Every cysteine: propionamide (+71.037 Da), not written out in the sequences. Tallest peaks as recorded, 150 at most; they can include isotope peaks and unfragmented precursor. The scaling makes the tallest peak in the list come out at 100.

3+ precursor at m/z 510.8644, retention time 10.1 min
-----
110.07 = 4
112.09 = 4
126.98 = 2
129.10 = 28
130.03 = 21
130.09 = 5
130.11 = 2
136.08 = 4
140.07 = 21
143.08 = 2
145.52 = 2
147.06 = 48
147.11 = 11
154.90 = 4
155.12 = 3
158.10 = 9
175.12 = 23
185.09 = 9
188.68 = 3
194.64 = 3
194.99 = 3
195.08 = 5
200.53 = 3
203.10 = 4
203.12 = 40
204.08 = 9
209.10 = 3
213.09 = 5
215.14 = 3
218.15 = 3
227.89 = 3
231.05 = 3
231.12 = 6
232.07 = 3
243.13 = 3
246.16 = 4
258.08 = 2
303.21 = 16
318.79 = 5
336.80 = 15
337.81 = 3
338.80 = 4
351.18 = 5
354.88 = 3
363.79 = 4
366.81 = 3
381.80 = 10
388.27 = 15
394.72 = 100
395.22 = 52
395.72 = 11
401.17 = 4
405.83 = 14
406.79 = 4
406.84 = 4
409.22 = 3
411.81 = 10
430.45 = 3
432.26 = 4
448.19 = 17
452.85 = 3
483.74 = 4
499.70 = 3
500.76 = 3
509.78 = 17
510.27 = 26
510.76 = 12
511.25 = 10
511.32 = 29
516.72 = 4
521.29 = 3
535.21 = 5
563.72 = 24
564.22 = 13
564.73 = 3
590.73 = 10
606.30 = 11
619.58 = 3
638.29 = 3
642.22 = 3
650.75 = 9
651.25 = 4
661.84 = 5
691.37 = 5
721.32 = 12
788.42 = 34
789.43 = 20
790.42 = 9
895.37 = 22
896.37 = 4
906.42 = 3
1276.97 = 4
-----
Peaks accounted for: 112.09 is imm(R-NH3) | 175.12 is y1 | 203.10 is a2 | 213.09 is b2-H2O | 303.21 is y2 | 432.26 is y3 | 448.19 is y6++ | 535.21 is y7++ | 563.72 is y8++ | 564.22 is y8++ isotope | 564.73 is y8++ 2nd isotope | 606.30 is y4 | 642.22 is y9-NH3++ | 650.75 is y9++ | 651.25 is y9++ isotope | 721.32 is y5 | 895.37 is y6 | 896.37 is y6 isotope
Leading candidate: ETCGCCDCEKR
Estimated confidence: high
Mods: only the fixed ones
Molecular formula: C56H95N19O23S4
Calculated mass: 1529.5731 Da
Cleavages seen: 9 of 10
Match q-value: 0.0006
Organism: Homo sapiens
Precursor neutral mass: 1529.571 Da

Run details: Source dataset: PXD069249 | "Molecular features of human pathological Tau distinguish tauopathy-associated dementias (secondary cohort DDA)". The sample originates from Homo sapiens. Recorded for this sample: material: brain tissue, Brodmann area 39; extract: sarkosyl-insoluble fraction; clinical group: corticobasal degeneration. Proteins were cut into peptides with trypsin. The fragmentation method was HCD, and the measurements were made on Q Exactive HF.